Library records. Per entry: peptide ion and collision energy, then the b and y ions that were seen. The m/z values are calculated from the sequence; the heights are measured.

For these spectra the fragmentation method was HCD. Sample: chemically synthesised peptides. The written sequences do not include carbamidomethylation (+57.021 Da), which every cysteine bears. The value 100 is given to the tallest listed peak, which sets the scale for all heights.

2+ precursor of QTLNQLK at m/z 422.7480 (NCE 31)
```text
1. 147.113; 100 "y1"
2. 230.114; 8 "b2"
3. 251.653; 1 "y4 2+"
4. 260.197; 31 "y2"
5. 343.198; 12 "b3"
6. 388.255; 19 "y3"
7. 457.241; 8 "b4"
8. 502.298; 88 "y4"
9. 615.382; 57 "y5"
10. 698.383; 3 "b6"
11. 716.430; 14 "y6"
```

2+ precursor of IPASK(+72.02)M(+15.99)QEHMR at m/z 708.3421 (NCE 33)
```text
1. 175.119; 15 "y1"
2. 211.144; 11 "b2"
3. 282.181; 6 "b3"
4. 306.159; 10 "y2"
5. 369.213; 3 "b4"
6. 443.218; 18 "y3"
7. 524.239; 2 "y7 2+"
8. 567.755; 15 "y8 2+"
9. 569.329; 2 "b5"
10. 572.261; 9 "y4"
11. 603.274; 13 "y9 2+"
12. 651.800; 100 "y10 2+"
13. 700.320; 13 "y5"
14. 847.355; 13 "y6"
15. 1047.471; 9 "y7"
16. 1134.503; 22 "y8"
17. 1205.540; 25 "y9"
18. 1302.593; 5 "y10"
```

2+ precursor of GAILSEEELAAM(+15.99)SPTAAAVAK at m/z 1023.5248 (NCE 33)
```text
1. 147.113; 27 "y1"
2. 218.150; 35 "y2"
3. 242.150; 100 "b3"
4. 317.218; 10 "y3"
5. 355.234; 20 "b4"
6. 388.255; 39 "y4"
7. 442.266; 11 "b5"
8. 459.293; 35 "y5"
9. 530.330; 18 "y6"
10. 728.430; 73 "y8"
11. 815.462; 60 "y9"
12. 829.394; 19 "b8"
13. 962.498; 43 "y10"
14. 1033.535; 77 "y11"
15. 1104.572; 69 "y12"
16. 1217.656; 32 "y13"
17. 1346.698; 20 "y14"
18. 1475.741; 22 "y15"
19. 1691.816; 12 "y17"
```

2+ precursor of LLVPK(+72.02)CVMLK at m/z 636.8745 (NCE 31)
```text
1. 147.113; 10 "y1"
2. 227.175; 100 "b2"
3. 260.197; 4 "y2"
4. 326.244; 6 "b3"
5. 391.237; 3 "y3"
6. 423.297; 1 "b4"
7. 490.306; 2 "y4"
8. 563.822; 1 "b9 2+"
9. 783.443; 1 "b6"
10. 1046.574; 1 "y8"
```

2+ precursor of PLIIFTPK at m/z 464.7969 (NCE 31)
```text
1. 147.113; 36 "y1"
2. 211.144; 100 "b2"
3. 244.166; 83 "y2"
4. 324.228; 19 "b3"
5. 345.213; 28 "y3"
6. 437.312; 3 "b4"
7. 492.282; 21 "y4"
8. 584.381; 2 "b5"
9. 605.366; 40 "y5"
10. 685.428; 2 "b6"
11. 718.450; 87 "y6"
12. 782.481; 1 "b7"
13. 831.534; 47 "y7"
```

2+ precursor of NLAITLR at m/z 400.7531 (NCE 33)
```text
1. 175.119; 80 "y1"
2. 228.134; 27 "b2"
3. 288.203; 12 "y2"
4. 299.171; 8 "b3"
5. 389.251; 32 "y3"
6. 502.335; 41 "y4"
7. 573.372; 100 "y5"
8. 686.456; 3 "y6"
```

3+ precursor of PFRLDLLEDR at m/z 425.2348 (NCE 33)
```text
1. 175.119; 100 "y1"
2. 290.146; 33 "y2"
3. 315.174; 62 "b5 2+"
4. 371.716; 5 "b6 2+"
5. 401.230; 5 "b3"
6. 419.188; 40 "y3"
7. 515.288; 9 "y8 2+"
8. 532.273; 42 "y4"
9. 588.822; 90 "y9 2+"
10. 629.341; 62 "b5"
11. 645.357; 21 "y5"
12. 742.425; 16 "b6"
13. 760.384; 10 "y6"
14. 873.468; 7 "y7"
```

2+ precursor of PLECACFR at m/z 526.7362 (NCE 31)
```text
1. 175.119; 14 "y1"
2. 211.144; 44 "b2"
3. 322.187; 8 "y2"
4. 340.187; 13 "b3"
5. 357.147; 3 "y5 2+"
6. 478.210; 1 "y7 2+"
7. 482.218; 11 "y3"
8. 500.217; 1 "b4"
9. 553.255; 11 "y4"
10. 571.254; 2 "b5"
11. 713.286; 45 "y5"
12. 731.285; 1 "b6"
13. 842.328; 100 "y6"
14. 955.412; 61 "y7"
```

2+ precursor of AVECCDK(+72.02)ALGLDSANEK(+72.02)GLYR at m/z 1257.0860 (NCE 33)
```text
1. 171.113; 15 "b2"
2. 175.119; 31 "y1"
3. 508.288; 31 "y4"
4. 708.404; 21 "y5"
5. 1109.559; 53 "y9"
6. 1224.585; 52 "y10"
7. 1394.691; 100 "y12"
8. 1507.775; 58 "y13"
9. 1578.812; 30 "y14"
```

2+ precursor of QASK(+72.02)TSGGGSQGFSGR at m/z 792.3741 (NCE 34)
```text
1. 175.119; 100 "y1"
2. 200.103; 25 "b2"
3. 232.140; 21 "y2"
4. 287.135; 5 "b3"
5. 732.352; 33 "b7"
6. 795.374; 24 "y8"
7. 846.395; 52 "b9"
```

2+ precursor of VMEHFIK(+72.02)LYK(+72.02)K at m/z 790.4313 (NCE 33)
```text
1. 147.113; 100 "y1"
2. 231.116; 10 "b2"
3. 347.229; 40 "y2"
4. 360.159; 5 "b3"
5. 497.218; 12 "b4"
6. 510.292; 17 "y3"
7. 610.856; 14 "y8 2+"
8. 623.376; 16 "y4"
9. 644.286; 20 "b5"
10. 757.370; 8 "b6"
11. 823.492; 15 "y5"
12. 936.576; 15 "y6"
13. 957.486; 12 "b7"
14. 1083.645; 20 "y7"
```